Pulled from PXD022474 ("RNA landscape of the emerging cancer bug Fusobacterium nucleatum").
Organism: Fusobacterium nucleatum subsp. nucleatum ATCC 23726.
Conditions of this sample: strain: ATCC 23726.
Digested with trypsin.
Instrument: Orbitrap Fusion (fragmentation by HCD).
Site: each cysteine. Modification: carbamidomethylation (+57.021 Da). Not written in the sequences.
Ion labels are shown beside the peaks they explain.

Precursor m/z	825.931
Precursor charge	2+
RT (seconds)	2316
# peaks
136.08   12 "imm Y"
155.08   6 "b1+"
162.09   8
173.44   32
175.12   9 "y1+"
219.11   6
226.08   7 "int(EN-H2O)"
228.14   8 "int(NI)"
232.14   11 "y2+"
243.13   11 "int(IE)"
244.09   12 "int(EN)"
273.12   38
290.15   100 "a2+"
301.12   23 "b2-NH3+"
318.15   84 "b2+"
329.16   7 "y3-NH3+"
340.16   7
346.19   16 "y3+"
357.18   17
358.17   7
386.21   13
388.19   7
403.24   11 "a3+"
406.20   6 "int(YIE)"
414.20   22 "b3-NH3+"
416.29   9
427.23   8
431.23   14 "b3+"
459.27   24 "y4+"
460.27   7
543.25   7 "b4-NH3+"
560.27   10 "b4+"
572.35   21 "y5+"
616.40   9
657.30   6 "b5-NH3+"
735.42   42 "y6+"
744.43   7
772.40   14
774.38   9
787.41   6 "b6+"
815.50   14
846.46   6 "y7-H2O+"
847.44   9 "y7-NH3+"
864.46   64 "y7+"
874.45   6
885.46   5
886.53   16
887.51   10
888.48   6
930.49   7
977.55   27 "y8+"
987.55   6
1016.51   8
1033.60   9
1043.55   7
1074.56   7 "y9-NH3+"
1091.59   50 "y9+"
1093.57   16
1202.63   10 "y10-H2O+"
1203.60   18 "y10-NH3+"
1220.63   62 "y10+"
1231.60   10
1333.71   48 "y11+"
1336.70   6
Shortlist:
#1 [+26.0157]-QYIENIEYLLNGR (80%)
Neutral mass: 1649.847 Da